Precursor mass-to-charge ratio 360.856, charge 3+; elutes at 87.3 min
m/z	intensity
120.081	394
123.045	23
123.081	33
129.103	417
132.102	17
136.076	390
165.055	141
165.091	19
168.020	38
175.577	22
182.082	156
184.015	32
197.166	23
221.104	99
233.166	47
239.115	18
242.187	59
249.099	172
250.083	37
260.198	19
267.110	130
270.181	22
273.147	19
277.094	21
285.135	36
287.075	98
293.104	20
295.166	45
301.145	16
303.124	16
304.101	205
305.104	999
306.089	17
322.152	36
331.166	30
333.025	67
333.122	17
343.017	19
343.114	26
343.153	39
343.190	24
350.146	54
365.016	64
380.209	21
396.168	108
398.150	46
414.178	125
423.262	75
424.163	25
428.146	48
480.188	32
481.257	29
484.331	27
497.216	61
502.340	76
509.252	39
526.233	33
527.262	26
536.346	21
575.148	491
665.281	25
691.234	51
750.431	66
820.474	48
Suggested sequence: MEHFIKLY, high, 99%
Modifications: none
Formula: C52H77N11O12S
Monoisotopic mass: 1079.5474 Da
Share of listed intensity explained: 27%
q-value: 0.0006
Protein: Endoplasmic reticulum chaperone BiP (HSPA5, P11021)
Neutral mass: 1079.546 Da
Residues the ladder does not order: M1-E2
Assignments:
120.081: Imm-F
136.076: Imm-Y
182.082: y1
295.166: y2
396.168: int EHF-H2O
398.150: b3
414.178: int EHF
423.262: y3
502.340: int FIKL
527.262: int EHFI
536.346: y4
820.474: y6

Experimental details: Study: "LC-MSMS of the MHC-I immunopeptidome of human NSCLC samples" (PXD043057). Sample origin: Homo sapiens. No protease was added before measurement. Data were collected on orbitrap.